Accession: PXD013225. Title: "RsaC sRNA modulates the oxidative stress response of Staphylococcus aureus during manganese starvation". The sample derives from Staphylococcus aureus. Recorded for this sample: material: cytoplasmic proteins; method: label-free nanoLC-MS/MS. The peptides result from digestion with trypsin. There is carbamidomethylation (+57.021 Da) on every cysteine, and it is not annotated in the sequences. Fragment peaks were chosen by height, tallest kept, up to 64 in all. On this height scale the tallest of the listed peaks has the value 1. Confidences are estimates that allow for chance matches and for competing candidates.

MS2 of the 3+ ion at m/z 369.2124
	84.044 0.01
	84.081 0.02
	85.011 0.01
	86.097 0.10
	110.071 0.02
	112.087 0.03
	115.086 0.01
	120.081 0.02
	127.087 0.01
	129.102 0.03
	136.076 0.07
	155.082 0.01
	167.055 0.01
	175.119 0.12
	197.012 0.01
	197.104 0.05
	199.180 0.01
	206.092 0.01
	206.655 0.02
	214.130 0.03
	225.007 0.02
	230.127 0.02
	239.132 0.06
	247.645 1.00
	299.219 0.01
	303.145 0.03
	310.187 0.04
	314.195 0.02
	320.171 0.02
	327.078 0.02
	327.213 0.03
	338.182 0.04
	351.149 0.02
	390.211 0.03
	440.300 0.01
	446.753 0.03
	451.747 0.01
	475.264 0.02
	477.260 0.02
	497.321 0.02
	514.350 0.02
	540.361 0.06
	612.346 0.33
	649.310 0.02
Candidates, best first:
- GRIIGDYRR 0.99
PTMs: none
Calculated mass: 1104.6152 Da
Error: +0.1 ppm
Share of listed intensity explained: 81%
Organism: Staphylococcus aureus
Neutral mass: 1104.615 Da
Residues the ladder does not order: G1-R2, Y7-R8
Assigned peaks: 86.097 = Imm-L/I, 112.087 = Imm-R-NH3, 136.076 = Imm-Y, 175.119 = y1, 197.104 = b2-NH3, 214.130 = b2, 239.132 = y3-NH3²⁺, 247.645 = y3²⁺, 299.219 = a3, 310.187 = b3-NH3, 314.195 = y2-NH3, 320.171 = int YR, 327.213 = b3, 390.211 = y6²⁺, 440.300 = b4, 446.753 = y7²⁺, 477.260 = y3-NH3, 497.321 = b5, 612.346 = b6, 649.310 = y5-NH3